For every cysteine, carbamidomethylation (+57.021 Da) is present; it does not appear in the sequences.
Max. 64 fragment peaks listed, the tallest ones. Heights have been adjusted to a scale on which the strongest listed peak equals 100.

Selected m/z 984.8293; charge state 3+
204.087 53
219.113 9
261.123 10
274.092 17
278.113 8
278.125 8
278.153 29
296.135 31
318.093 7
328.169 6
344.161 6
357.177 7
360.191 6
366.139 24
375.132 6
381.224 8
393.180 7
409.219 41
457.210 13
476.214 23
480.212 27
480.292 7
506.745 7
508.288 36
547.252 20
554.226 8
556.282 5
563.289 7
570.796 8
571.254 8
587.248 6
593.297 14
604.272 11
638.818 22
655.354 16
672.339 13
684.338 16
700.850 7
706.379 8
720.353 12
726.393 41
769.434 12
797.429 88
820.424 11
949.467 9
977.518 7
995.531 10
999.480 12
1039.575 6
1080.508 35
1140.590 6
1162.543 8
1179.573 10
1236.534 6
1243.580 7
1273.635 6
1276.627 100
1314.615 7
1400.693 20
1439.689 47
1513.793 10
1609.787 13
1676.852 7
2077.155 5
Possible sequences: {"ASHLVFAAPTYNAGIYPVMENLLSDMK": 0.99}
Mods: none
Formula: C134H206N32O39S2
Theoretical neutral mass: 2951.4561 Da
Matched intensity: 81%
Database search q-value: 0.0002
Residues the ladder does not order: A1-H3, P9-T10, Y11-A13, M26-K27
Peak identities: 278.153 is y2, 393.180 is y3, 480.212 is y4, 593.297 is y5, 706.379 is y6, 820.424 is y7, 949.467 is y8, 1080.508 is y9, 1179.573 is y10, 1276.627 is y11, 638.818 is y11++, 1439.689 is y12, 720.353 is y12++, 1609.787 is y14, 296.135 is b3, 409.219 is b4, 508.288 is b5, 655.354 is b6, 726.393 is b7, 797.429 is b8, 995.531 is b10, 672.339 is b13++, 1400.693 is b14, 700.850 is b14++, 1676.852 is b16, 261.123 is y2-NH3, 1162.543 is y10-NH3, 278.125 is b3-H2O, 977.518 is b10-H2O, 1140.590 is b11-H2O, 570.796 is b11-H2O++, 381.224 is a4, 480.292 is a5, 769.434 is a8, 219.113 is internal FA, 278.113 is internal YN, 328.169 is internal PVM, 357.177 is internal ENL, 360.191 is internal YPV, 375.132 is internal MEN, 457.210 is internal PVME, 476.214 is internal PTYN, 547.252 is internal PTYNA, 571.254 is internal PVMEN, 604.272 is internal PTYNAG, 684.338 is internal PVMENL

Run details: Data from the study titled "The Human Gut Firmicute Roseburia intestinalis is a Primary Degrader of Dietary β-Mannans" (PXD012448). Sample source (organism): Roseburia intestinalis L1-82. Sample details: strain: L1-82; genome: PRJNA30005; medium: YCFA with 0.5% acetylated galactoglucomannan; time: mid-exponential phase. The enzyme used for digestion was trypsin. Instrument: Q Exactive, HCD.